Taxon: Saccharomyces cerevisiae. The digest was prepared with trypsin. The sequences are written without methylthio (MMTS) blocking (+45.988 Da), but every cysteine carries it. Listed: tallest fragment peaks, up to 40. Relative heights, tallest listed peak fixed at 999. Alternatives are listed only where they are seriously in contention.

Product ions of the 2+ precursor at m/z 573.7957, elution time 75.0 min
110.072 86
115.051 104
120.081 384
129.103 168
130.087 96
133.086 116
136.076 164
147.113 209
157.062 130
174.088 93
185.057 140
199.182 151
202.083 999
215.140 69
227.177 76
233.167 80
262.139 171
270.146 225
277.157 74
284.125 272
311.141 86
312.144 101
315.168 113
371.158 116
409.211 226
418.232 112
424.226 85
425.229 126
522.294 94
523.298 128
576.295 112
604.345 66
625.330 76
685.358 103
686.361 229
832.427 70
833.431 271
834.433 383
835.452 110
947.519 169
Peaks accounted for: 147.113 -> y1; 262.139 -> y2; 409.211 -> y3; 522.294 -> y4; 685.358 -> y5; 832.427 -> y6; 202.083 -> b2; 315.168 -> b3; 129.103 -> y1-H2O; 130.087 -> y1-NH3; 185.057 -> b2-NH3; 174.088 -> a2; 277.157 -> int(YL); 311.141 -> int(FY); 424.226 -> int(IFY); 120.081 -> imm F; 136.076 -> imm Y
Putative peptide: SNIFYLFDK
Assignment confidence: 99%
Error: +1.0 ppm; Protein match: Probable ATP-dependent permease (ADP1, P25371); Location: 592-600; Species: Saccharomyces cerevisiae; Measured neutral mass: 1145.577 Da